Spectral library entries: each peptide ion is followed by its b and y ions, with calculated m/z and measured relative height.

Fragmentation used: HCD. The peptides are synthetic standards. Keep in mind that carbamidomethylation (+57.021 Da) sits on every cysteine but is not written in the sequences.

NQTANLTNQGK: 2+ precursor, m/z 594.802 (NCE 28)
[147.113, 23] <y1>
[204.134, 102] <y2>
[243.109, 641] <b2>
[332.193, 68] <y3>
[344.156, 130] <b3>
[387.709, 8] <y7²⁺>
[415.194, 23] <b4>
[446.236, 128] <y4>
[473.751, 10] <y9²⁺>
[537.781, 37] <y10²⁺>
[547.283, 352] <y5>
[642.321, 54] <b6>
[660.367, 165] <y6>
[743.368, 20] <b7>
[774.410, 381] <y7>
[845.448, 508] <y8>
[946.495, 999] <y9>
[985.470, 11] <b9>
[1042.491, 6] <b10>

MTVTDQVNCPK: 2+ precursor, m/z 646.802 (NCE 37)
[147.113, 215] <y1>
[233.095, 746] <b2>
[244.166, 924] <y2>
[332.164, 47] <b3>
[373.187, 40] <y6²⁺>
[404.196, 787] <y3>
[433.212, 41] <b4>
[518.239, 873] <y4>
[617.308, 479] <y5>
[745.366, 441] <y6>
[860.393, 529] <y7>
[961.441, 999] <y8>
[1060.509, 323] <y9>
[1161.557, 112] <y10>

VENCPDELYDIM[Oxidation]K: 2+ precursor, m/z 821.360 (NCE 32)
[147.113, 118] <y1>
[229.118, 999] <b2>
[294.148, 502] <y2>
[343.161, 608] <b3>
[407.232, 313] <y3>
[503.192, 264] <b4>
[522.259, 396] <y4>
[570.268, 153] <y9²⁺>
[650.283, 141] <y10²⁺>
[685.323, 358] <y5>
[707.305, 10] <y11²⁺>
[798.407, 186] <y6>
[844.314, 20] <b7>
[927.449, 120] <y7>
[957.398, 18] <b8>
[1042.476, 101] <y8>
[1120.462, 15] <b9>
[1139.529, 873] <y9>
[1299.560, 89] <y10>
[1413.603, 80] <y11>
[1542.645, 6] <y12>

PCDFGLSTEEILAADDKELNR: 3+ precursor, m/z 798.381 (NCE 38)
[175.119, 453] <y1>
[258.091, 392] <b2>
[266.148, 53] <y4²⁺>
[289.162, 106] <y2>
[330.195, 55] <y5²⁺>
[373.118, 819] <b3>
[387.709, 56] <y6²⁺>
[402.246, 315] <y3>
[445.222, 66] <y7²⁺>
[480.741, 87] <y8²⁺>
[516.259, 167] <y9²⁺>
[520.186, 127] <b4>
[531.289, 280] <y4>
[572.801, 92] <y10²⁺>
[577.208, 305] <b5>
[629.344, 37] <y11²⁺>
[659.383, 815] <y5>
[690.292, 280] <b6>
[774.410, 534] <y6>
[777.324, 148] <b7>
[889.437, 332] <y7>
[960.474, 686] <y8>
[1007.414, 72] <b9>
[1031.512, 999] <y9>
[1068.526, 73] <y19²⁺>
[1136.456, 219] <b10>
[1144.596, 690] <y10>
[1249.541, 63] <b11>
[1257.680, 195] <y11>
[1386.722, 120] <y12>
[1515.765, 80] <y13>
[1616.813, 45] <y14>
[1703.845, 44] <y15>

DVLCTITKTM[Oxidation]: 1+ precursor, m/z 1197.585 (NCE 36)
[166.053, 60] <y1>
[215.103, 594] <b2>
[267.101, 447] <y2>
[328.187, 999] <b3>
[395.196, 634] <y3>
[488.217, 276] <b4>
[496.244, 818] <y4>
[589.265, 433] <b5>
[609.328, 175] <y5>
[702.349, 172] <b6>
[710.375, 124] <y6>
[803.397, 210] <b7>
[870.406, 91] <y7>
[931.492, 37] <b8>
[983.490, 40] <y8>
[1032.539, 325] <b9>

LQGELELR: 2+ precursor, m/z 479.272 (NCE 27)
[175.119, 29] <y1>
[242.150, 270] <b2>
[265.668, 3] <y4²⁺>
[288.203, 91] <y2>
[299.171, 21] <b3>
[417.246, 61] <y3>
[422.730, 72] <y7²⁺>
[428.214, 15] <b4>
[530.330, 90] <y4>
[541.298, 1] <b5>
[659.372, 36] <y5>
[670.341, 3] <b6>
[716.394, 999] <y6>
[783.425, 1] <b7>
[844.452, 88] <y7>

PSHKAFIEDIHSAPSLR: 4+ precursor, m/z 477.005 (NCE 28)
[175.119, 185] <y1>
[185.092, 237] <b2>
[225.627, 233] <b4²⁺>
[236.648, 257] <y4²⁺>
[261.145, 100] <b5²⁺>
[261.150, 100] <b7³⁺>
[272.166, 109] <y5²⁺>
[288.203, 75] <y2>
[334.679, 177] <b6²⁺>
[384.212, 343] <y7²⁺>
[391.221, 234] <b7²⁺>
[413.223, 79] <y11³⁺>
[425.888, 331] <b11³⁺>
[440.754, 818] <y8²⁺>
[450.246, 148] <b4>
[454.898, 264] <b12³⁺>
[462.245, 115] <y12³⁺>
[472.288, 999] <y4>
[478.577, 235] <b13³⁺>
[498.267, 214] <y9²⁺>
[513.256, 951] <b9²⁺>
[521.283, 175] <b5>
[543.325, 294] <y5>
[562.788, 537] <y10²⁺>
[569.798, 257] <b10²⁺>
[574.309, 450] <y15³⁺>
[603.320, 718] <y16³⁺>
[619.330, 321] <y11²⁺>
[630.357, 917] <y6>
[638.328, 147] <b11²⁺>
[668.352, 152] <b6>
[692.865, 252] <y12²⁺>
[728.383, 232] <y13²⁺>
[767.416, 163] <y7>
[792.431, 100] <y14²⁺>

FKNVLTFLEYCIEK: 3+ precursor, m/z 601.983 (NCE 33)
[147.113, 131] <y1>
[276.155, 148] <y2>
[301.687, 8] <b5²⁺>
[352.211, 44] <b6²⁺>
[356.670, 47] <y5²⁺>
[389.239, 227] <y3>
[390.214, 54] <b3>
[425.745, 19] <b7²⁺>
[477.734, 26] <y7²⁺>
[489.282, 150] <b4>
[549.270, 342] <y4>
[551.268, 33] <y8²⁺>
[602.366, 213] <b5>
[703.414, 194] <b6>
[712.333, 770] <y5>
[841.376, 999] <y6>
[850.482, 274] <b7>
[954.460, 464] <y7>
[963.566, 40] <b8>
[1092.609, 11] <b9>
[1101.529, 132] <y8>
[1202.576, 78] <y9>
[1315.660, 11] <y10>

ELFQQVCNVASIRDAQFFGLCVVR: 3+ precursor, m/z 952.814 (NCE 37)
[175.119, 839] <y1>
[243.134, 999] <b2>
[267.147, 54] <y4²⁺>
[274.187, 90] <y2>
[373.256, 113] <y3>
[390.202, 108] <b3>
[518.261, 127] <b4>
[533.286, 147] <y4>
[703.392, 317] <y6>
[734.380, 198] <y12²⁺>
[790.922, 102] <y13²⁺>
[834.438, 247] <y14²⁺>
[850.460, 214] <y7>
[869.956, 438] <y15²⁺>
[919.491, 195] <y16²⁺>
[976.512, 223] <y17²⁺>
[997.529, 249] <y8>
[1056.527, 788] <y18²⁺>
[1106.062, 468] <y19²⁺>
[1125.587, 221] <y9>
[1162.578, 404] <b20²⁺>
[1170.091, 341] <y20²⁺>
[1196.625, 391] <y10>
[1307.655, 67] <y22²⁺>
[1311.651, 189] <y11>

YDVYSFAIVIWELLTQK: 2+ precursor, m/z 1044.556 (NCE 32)
[147.113, 116] <y1>
[275.171, 169] <y2>
[279.098, 999] <b2>
[376.219, 584] <y3>
[378.166, 574] <b3>
[489.303, 491] <y4>
[602.387, 333] <y5>
[657.395, 540] <y11²⁺>
[917.509, 631] <y7>
[1030.593, 739] <y8>
[1129.662, 918] <y9>
[1242.746, 565] <y10>
[1313.783, 441] <y11>
[1460.851, 145] <y12>
[1547.883, 395] <y13>
[1710.947, 146] <y14>

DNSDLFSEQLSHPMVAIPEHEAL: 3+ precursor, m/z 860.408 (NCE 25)
[132.102, 77] <y1>
[230.077, 443] <b2>
[317.109, 130] <b3>
[432.136, 454] <b4>
[469.241, 100] <y4>
[545.220, 264] <b5>
[672.342, 194] <y12²⁺>
[692.289, 118] <b6>
[695.336, 535] <y6>
[715.858, 109] <y13²⁺>
[772.401, 146] <y14²⁺>
[808.420, 84] <y7>
[836.430, 90] <y15²⁺>
[900.951, 210] <y16²⁺>
[944.467, 999] <y17²⁺>
[1018.001, 897] <y18²⁺>
[1074.543, 308] <y19²⁺>
[1132.057, 240] <y20²⁺>
[1175.573, 289] <y21²⁺>
[1206.619, 129] <y11>

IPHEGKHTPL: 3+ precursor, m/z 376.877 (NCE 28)
[132.102, 35] <y1>
[211.144, 50] <b2>
[229.155, 999] <y2>
[326.692, 16] <y6²⁺>
[330.202, 89] <y3>
[348.203, 11] <b3>
[391.214, 16] <y7²⁺>
[450.738, 322] <b8²⁺>
[459.743, 502] <y8²⁺>
[467.261, 32] <y4>
[477.246, 24] <b4>
[499.264, 494] <b9²⁺>
[508.270, 722] <y9²⁺>
[595.356, 8] <y5>
[652.378, 63] <y6>
[781.420, 125] <y7>
[900.469, 22] <b8>
[918.479, 37] <y8>

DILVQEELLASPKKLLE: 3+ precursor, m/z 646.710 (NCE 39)
[148.060, 204] <y1>
[229.118, 999] <b2>
[261.145, 165] <y2>
[342.202, 323] <b3>
[364.239, 30] <y6²⁺>
[407.755, 49] <y7²⁺>
[443.274, 39] <y8²⁺>
[499.816, 50] <y9²⁺>
[502.324, 176] <y4>
[556.358, 28] <y10²⁺>
[620.879, 38] <y11²⁺>
[630.419, 41] <y5>
[685.401, 69] <y12²⁺>
[727.471, 340] <y6>
[749.430, 52] <y13²⁺>
[798.964, 36] <y14²⁺>
[814.503, 171] <y7>
[885.540, 208] <y8>
[998.624, 180] <y9>
[1111.708, 83] <y10>
[1240.751, 56] <y11>
[1369.794, 42] <y12>